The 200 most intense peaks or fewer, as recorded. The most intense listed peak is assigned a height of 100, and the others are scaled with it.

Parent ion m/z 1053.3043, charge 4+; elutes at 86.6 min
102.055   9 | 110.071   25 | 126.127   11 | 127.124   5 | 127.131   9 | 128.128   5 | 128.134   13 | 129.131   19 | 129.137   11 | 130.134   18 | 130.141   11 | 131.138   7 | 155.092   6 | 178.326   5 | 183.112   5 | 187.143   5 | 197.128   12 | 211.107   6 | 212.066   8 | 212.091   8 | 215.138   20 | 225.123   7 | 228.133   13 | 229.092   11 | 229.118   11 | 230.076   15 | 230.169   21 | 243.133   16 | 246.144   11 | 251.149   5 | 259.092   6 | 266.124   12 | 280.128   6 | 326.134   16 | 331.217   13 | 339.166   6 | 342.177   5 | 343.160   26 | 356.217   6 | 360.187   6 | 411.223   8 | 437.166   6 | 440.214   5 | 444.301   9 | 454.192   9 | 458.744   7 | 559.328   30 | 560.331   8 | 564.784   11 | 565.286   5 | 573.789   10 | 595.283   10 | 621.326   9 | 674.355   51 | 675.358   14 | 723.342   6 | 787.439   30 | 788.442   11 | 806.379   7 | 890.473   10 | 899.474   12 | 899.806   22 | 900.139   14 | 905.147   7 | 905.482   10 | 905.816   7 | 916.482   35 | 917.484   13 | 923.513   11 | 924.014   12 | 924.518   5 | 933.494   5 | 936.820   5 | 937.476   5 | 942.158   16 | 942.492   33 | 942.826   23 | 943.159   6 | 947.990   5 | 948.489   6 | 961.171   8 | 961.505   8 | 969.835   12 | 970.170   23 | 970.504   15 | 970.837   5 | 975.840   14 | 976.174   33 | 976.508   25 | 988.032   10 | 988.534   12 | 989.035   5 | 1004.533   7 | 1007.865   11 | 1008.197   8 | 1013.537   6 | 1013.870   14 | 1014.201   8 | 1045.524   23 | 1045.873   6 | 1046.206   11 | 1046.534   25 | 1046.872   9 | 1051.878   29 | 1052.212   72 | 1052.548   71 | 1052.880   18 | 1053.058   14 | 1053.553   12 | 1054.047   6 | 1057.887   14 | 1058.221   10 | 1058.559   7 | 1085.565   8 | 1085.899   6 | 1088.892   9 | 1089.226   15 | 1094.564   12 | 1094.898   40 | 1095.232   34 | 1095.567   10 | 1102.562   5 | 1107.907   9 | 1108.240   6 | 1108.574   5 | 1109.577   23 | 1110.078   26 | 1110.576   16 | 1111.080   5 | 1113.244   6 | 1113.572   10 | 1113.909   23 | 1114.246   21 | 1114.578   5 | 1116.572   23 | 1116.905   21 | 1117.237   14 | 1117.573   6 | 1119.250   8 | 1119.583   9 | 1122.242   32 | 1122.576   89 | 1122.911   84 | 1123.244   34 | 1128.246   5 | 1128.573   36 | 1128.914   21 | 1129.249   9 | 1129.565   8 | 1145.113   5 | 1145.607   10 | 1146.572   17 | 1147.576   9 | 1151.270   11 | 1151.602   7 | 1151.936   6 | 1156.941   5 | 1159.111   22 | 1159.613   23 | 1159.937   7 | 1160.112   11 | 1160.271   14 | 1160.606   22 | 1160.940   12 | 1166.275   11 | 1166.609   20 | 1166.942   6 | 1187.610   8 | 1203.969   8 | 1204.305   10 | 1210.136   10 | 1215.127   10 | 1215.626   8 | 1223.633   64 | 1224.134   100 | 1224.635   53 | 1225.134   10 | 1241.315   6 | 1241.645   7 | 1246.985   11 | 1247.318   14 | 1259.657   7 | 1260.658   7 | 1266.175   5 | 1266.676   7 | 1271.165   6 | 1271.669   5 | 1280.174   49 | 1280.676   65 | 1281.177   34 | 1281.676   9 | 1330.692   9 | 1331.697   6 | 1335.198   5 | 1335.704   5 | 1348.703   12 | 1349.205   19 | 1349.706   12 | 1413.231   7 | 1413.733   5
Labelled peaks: y2 +NL = 246.144; y3 +N = 360.187; b1 +(tmt)-T = 331.217; b2 +I = 444.301; b3 +D = 559.328; b4 +D = 674.355; b5 +L = 787.439; b6 +E = 916.482; b7 +E = 1045.524; b8 +T = 1146.572; b9 +L = 1259.657; b10 +A = 1330.692; b13^2+ +SAK(tmt) = 923.513; b14^2+ +E = 988.032; b16^2+ +EN = 1109.577; b17^2+ +V = 1159.111; b18^2+ +E = 1223.633; b19^2+ +I = 1280.174; b20^2+ +H = 1348.703; b20^3+ = 899.474; b21^3+ +Q = 942.158; b22^3+ +T = 975.840; b23^3+ +L = 1013.537; b25^3+ +DQ = 1094.564; b26^3+ +T = 1128.246; y2-H2O = 228.133; y2-NH3 = 229.118; y3-H2O = 342.177; y3-NH3 = 343.160; b18-NH3^2+ = 1215.127; b19-H2O^2+ = 1271.165; internal-TL-CO = 187.143; internal-TL-H2O = 197.128; internal-TL = 215.138; internal-LE-H2O = 225.123; internal-NN = 229.092; internal-LE = 243.133; internal-IH = 251.149; internal-EE = 259.092; internal-HQ = 266.124; internal-LLE = 356.217; immonium E = 102.055; immonium H = 110.071; intact tag = 230.169; reporter = 126.127; reporter = 127.124; reporter = 127.131; reporter = 128.128; reporter = 128.134; reporter = 129.131; reporter = 129.137; reporter = 130.134; reporter = 130.141; reporter = 131.138; b3 M+1 = 560.331; b4 M+1 = 675.358; b5 M+1 = 788.442; b20^3+ M+1 = 899.806; b20^3+ M+2 = 900.139; b6 M+1 = 917.484; b13^2+ M+1 = 924.014; b13^2+ M+2 = 924.518; b21^3+ M+1 = 942.492; b21^3+ M+2 = 942.826; b21^3+ M+3 = 943.159; b22^3+ M+1 = 976.174; b22^3+ M+2 = 976.508; b14^2+ M+1 = 988.534; b14^2+ M+2 = 989.035; b23^3+ M+1 = 1013.870; b23^3+ M+2 = 1014.201; b7 M+1 = 1046.534; b25^3+ M+1 = 1094.898; b25^3+ M+2 = 1095.232; b25^3+ M+3 = 1095.567; b16^2+ M+1 = 1110.078; b16^2+ M+2 = 1110.576; b16^2+ M+3 = 1111.080; b8 M+1 = 1147.576; b17^2+ M+1 = 1159.613; b17^2+ M+2 = 1160.112; b17^2+ M+3 = 1160.606; b18-NH3^2+ M+1 = 1215.626; b18^2+ M+1 = 1224.134; b18^2+ M+2 = 1224.635; b18^2+ M+3 = 1225.134; b9 M+1 = 1260.658; b19-H2O^2+ M+1 = 1271.669; b19^2+ M+1 = 1280.676; b19^2+ M+2 = 1281.177; b19^2+ M+3 = 1281.676; b10 M+1 = 1331.697; b20^2+ M+1 = 1349.205; b20^2+ M+2 = 1349.706
Peptide: (tmt)-TIDDLEETLASAK(tmt)EENVEIHQTLDQTLLELNNL
Match confidence: 99%
PTMs: a TMT 6/10/11-plex tag on the N-terminus and a TMT 6/10/11-plex tag on K13
Species: Mus musculus

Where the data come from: The biological source of the sample is Mus musculus. The proteins were cleaved with trypsin. The mass spectrometer was Orbitrap Fusion Lumos.